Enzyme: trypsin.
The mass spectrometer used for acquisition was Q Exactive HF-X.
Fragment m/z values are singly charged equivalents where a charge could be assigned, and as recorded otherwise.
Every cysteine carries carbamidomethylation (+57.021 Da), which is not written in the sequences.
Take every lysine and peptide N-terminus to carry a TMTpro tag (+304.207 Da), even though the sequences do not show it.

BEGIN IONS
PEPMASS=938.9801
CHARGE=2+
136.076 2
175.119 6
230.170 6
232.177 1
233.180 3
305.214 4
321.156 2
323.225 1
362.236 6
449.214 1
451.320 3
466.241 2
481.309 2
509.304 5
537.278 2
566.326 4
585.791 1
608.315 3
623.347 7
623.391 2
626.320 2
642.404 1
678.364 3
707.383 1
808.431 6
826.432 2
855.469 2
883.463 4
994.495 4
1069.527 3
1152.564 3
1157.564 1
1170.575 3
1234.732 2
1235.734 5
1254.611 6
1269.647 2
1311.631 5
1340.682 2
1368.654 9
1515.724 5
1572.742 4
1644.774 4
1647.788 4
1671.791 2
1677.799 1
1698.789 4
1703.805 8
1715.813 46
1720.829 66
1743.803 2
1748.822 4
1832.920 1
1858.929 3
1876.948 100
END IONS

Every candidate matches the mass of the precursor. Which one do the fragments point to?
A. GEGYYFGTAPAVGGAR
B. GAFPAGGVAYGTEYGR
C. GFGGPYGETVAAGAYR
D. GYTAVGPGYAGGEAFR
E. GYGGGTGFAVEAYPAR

Answer: C

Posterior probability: 99%
Assignments: 1876.948 -> prec, 1368.654 -> y14, 623.347 -> b4, 1254.611 -> y12, 808.431 -> y8, 175.119 -> y1, 362.236 -> b1, 1311.631 -> y13, 509.304 -> b2, 1515.724 -> y15, 994.495 -> y10, 883.463 -> b6, 305.214 -> intact tag, 566.326 -> b3, 1069.527 -> b8, 608.315 -> y6, 1152.564 -> b9-H2O, 1170.575 -> b9, 481.309 -> a2, 855.469 -> a6, 321.156 -> y2-NH3, 537.278 -> y5, 1340.682 -> b11, 136.076 -> immonium Y, 1269.647 -> b10, 466.241 -> y4, 707.383 -> y7, 1157.564 -> y11, 449.214 -> y4-NH3